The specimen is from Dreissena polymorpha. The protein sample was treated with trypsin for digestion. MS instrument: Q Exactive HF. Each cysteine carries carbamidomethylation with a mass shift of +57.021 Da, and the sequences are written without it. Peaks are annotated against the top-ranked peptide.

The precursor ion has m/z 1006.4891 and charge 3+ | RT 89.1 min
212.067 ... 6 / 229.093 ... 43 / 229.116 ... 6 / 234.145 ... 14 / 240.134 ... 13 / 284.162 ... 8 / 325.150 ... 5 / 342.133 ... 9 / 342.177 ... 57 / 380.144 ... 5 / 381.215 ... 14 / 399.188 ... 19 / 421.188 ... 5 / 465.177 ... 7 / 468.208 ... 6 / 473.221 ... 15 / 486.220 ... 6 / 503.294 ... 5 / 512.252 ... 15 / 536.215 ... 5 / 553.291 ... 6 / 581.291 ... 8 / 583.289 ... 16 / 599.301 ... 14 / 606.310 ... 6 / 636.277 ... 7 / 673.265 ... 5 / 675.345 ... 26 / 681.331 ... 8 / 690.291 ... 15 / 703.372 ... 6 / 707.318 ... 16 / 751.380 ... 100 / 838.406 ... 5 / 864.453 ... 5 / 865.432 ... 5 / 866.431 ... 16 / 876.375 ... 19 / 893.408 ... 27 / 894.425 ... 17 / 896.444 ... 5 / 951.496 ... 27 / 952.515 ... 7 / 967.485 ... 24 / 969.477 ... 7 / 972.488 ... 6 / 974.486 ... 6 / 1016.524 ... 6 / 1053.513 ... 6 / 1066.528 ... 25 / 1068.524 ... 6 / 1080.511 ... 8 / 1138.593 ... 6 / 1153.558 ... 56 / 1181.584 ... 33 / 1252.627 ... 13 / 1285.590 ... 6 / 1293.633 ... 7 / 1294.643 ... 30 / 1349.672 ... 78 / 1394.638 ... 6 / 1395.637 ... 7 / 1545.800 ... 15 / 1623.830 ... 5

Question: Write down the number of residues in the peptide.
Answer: Residue count: 27.

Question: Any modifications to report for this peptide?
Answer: No.

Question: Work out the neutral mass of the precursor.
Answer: Neutral mass = 3 × (m/z − 1.00728) = 3016.445 Da.

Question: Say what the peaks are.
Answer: 234.15 (y2), 381.22 (y3), 512.25 (y4), 583.29 (y5), 751.38 (y7), 864.45 (y8), 951.50 (y9), 1066.53 (y10), 1153.56 (y11), 1252.63 (y12), 1349.67 (y13), 675.35 (y13(2+)), 1545.80 (y15), 229.09 (b2), 342.18 (b3), 473.22 (b4), 636.28 (b5), 707.32 (b6), 893.41 (b7), 972.49 (y19-18(2+)), 212.07 (b2-17), 325.15 (b3-17), 690.29 (b6-17), 876.38 (b7-17), 240.13 (int. PAA), 284.16 (int. PVS), 399.19 (int. PVSD), 421.19 (int. YAW), 465.18 (int. WYD), 486.22 (int. PVSDS), 536.22 (int. AWYD), 599.30 (int. PVSDSL)

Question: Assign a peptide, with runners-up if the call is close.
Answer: NNLMYAWYDLSTPVPVSDSLPAAMFSK
Confidence: 0.99
Also possible: none

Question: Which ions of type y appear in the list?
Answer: y2, y3, y4, y5, y7, y8, y9, y10, y11, y12, y13 and y15.

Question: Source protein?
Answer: Sushi domain-containing protein (DPMN_100300, A0A9D4LH93), residues 478 to 504.

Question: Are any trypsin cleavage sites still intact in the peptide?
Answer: No missed sites.